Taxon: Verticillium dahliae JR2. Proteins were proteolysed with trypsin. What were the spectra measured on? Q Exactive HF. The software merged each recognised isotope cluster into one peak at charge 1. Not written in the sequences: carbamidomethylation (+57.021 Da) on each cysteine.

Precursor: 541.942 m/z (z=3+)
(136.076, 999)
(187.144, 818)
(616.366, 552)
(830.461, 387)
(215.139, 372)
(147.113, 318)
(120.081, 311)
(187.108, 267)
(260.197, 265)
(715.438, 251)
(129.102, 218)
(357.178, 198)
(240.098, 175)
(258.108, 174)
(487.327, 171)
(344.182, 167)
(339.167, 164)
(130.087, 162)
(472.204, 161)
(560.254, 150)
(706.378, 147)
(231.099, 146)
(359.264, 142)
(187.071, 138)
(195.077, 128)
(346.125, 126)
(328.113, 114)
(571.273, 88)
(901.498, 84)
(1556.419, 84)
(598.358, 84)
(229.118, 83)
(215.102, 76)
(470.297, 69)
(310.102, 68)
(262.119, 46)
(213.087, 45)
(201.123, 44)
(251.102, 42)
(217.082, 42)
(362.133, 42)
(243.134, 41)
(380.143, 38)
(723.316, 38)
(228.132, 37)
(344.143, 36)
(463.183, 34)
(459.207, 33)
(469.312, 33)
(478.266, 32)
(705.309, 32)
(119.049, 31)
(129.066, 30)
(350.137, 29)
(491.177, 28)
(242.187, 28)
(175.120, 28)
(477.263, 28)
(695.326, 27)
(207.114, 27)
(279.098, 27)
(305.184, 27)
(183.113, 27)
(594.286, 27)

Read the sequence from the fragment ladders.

Neutral mass 1622.804 Da (precursor m/z 541.942, 3+).

For the y series, read from the C-terminus and start from water plus a proton (19.018):
y1 147.113: +128.095 = K
y2 260.197: +113.084 = L/I
y3 359.264: +99.067 = V
y4 487.327: +128.063 = Q
y5 616.366: +129.039 = E
y6 715.438: +99.072 = V
y7 830.461: +115.023 = D
y8 901.498: +71.037 = A
End of the y ladder to MH+: 722.31 = a gap, not read here

b ladder (N-terminus first), start = proton (1.007):
b2 215.139: +214.132 = tentatively L/I + T, order unknown
b3 344.182: +129.043 = E
b5 560.254: +216.072 = tentatively D + T, or E + S, order unknown
b6 723.316: +163.062 = Y

Reading, N- to C-terminus: (214.132 Da)E(216.072 Da)YADVEQVLK (unresolved stretches are given as masses). Mass does not tell L from I, so L stands for either.

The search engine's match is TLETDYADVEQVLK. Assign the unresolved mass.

The gap of 214.132 is TL, calculated 214.132.
The gap of 216.072 is TD, calculated 216.075.
Total: 1622.804 Da calculated, 1622.804 Da from the precursor.

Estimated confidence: 99%
Assignments: [(136.076, "imm. Y"), (187.144, "a2"), (616.366, "y5"), (830.461, "y7"), (215.139, "b2"), (147.113, "y1"), (187.108, "DV-CO internal"), (260.197, "y2"), (715.438, "y6"), (129.102, "y1-H2O"), (357.178, "VEQ internal"), (240.098, "EQ-H2O internal"), (258.108, "EQ internal"), (487.327, "y4"), (344.182, "b3"), (339.167, "VEQ-H2O internal"), (130.087, "y1-NH3"), (472.204, "DVEQ internal"), (560.254, "b5"), (231.099, "ET internal"), (359.264, "y3"), (187.071, "AD internal"), (346.125, "ETD internal"), (328.113, "ETD-H2O internal"), (901.498, "y8"), (598.358, "y5-H2O"), (229.118, "VE internal"), (215.102, "DV internal"), (470.297, "y4-NH3"), (213.087, "ET-H2O internal"), (201.123, "VE-CO internal"), (251.102, "DY-CO internal"), (217.082, "TD internal"), (362.133, "TDY-H2O internal"), (243.134, "LE internal"), (380.143, "TDY internal"), (723.316, "b6"), (344.143, "DVE internal"), (459.207, "LETD internal"), (469.312, "y4-H2O"), (705.309, "b6-H2O"), (350.137, "DYA internal"), (242.187, "y2-H2O"), (695.326, "a6"), (279.098, "DY internal")]